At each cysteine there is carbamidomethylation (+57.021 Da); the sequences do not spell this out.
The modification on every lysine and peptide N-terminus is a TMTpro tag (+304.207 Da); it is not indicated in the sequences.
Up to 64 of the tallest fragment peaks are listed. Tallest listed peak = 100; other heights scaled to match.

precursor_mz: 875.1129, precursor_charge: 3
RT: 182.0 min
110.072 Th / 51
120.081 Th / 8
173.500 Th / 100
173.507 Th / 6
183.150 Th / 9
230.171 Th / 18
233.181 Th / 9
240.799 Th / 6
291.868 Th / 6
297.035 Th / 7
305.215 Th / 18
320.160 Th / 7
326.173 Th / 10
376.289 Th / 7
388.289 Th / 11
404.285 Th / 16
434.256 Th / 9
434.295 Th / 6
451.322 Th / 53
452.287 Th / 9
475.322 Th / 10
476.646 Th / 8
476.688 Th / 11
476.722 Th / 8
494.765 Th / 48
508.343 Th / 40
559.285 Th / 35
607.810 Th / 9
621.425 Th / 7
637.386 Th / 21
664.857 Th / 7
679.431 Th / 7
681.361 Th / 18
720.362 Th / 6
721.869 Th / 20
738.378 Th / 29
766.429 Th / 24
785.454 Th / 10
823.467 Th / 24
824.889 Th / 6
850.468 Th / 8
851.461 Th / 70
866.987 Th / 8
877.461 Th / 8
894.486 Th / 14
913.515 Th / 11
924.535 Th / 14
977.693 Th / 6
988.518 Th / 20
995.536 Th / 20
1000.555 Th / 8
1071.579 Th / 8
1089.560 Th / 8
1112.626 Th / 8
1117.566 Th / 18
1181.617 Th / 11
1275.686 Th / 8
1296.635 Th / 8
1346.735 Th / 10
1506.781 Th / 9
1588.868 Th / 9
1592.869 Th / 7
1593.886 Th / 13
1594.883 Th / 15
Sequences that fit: {"FGGDGLHEPLDWTQEEGK": "high"}
Molecular formula: C105[13C]14H177N25[15N]4O37
Precursor mass error: -1.6 ppm
Explained intensity: 59%
Bond coverage: 15 of 17
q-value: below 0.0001
Protein: Pseudouridylate synthase 1 homolog (Pus1, Q9WU56)
Measured neutral mass: 2622.317 Da
Order not shown by the fragments: G2-D4
Peak identities: imm(H) = 110.072, imm(F) = 120.081, whole tag = 305.215, int(PLD) = 326.173, y1-NH3 = 434.295, y1 = 451.322, b1 = 452.287, b7(2+) = 494.765, y2 = 508.343, b8(2+) = 559.285, b9(2+) = 607.810, y3 = 637.386, b4 = 681.361, b5-H2O = 720.362, b11(2+) = 721.869, b5 = 738.378, y4 = 766.429, a6 = 823.467, b6 = 851.461, y5-NH3 = 877.461, y5 = 894.486, b7 = 988.518, y6 = 995.536, b8 = 1117.566, y7 = 1181.617, y8 = 1296.635, y10 = 1506.781
Likely interfering peptide: VAYFQSALDK (2+), giving b2 = 475.322, y3 = 679.431, b4 = 785.454, b5 = 913.515, b7 = 1071.579, y7 = 1112.626, y8 = 1275.686, y9 = 1346.735

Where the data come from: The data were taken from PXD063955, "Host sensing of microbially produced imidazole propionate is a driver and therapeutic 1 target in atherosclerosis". Taxonomy: Mus musculus. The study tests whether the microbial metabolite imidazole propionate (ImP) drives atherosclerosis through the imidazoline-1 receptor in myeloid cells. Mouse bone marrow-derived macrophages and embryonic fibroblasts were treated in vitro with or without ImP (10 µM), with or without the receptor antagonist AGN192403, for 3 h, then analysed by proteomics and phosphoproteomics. Proteins were cut into peptides with trypsin. Mass spectrometer: Orbitrap Fusion. Fragmentation method: HCD.